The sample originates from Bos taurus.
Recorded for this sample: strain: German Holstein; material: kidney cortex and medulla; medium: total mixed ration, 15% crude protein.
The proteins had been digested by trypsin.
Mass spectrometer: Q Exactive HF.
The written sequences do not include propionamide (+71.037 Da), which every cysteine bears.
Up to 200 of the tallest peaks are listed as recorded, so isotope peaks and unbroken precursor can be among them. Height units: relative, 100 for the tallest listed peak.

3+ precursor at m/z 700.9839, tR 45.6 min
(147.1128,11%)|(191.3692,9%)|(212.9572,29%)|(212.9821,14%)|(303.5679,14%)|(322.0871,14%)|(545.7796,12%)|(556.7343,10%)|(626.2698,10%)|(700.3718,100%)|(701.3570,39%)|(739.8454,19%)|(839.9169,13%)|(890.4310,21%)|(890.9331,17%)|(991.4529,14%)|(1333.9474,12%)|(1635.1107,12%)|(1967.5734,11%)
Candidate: CM(ox)TTVSWDGDKLECVQK
Assignment confidence: 0.90
Formula: C87H141N23O31S3
Theoretical neutral mass: 2099.9326 Da
Intensity explained: 28%
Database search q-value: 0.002
Order taken from the database: C1-M2, T4-V5, S6-D8, G9-Q16
Fragment matches: 147.1128 y1, 322.0871 b2, 545.7796 y9++, 739.8454 y12++, 839.9169 y14++, 890.4310 y15++, 890.9331 y15++ M+1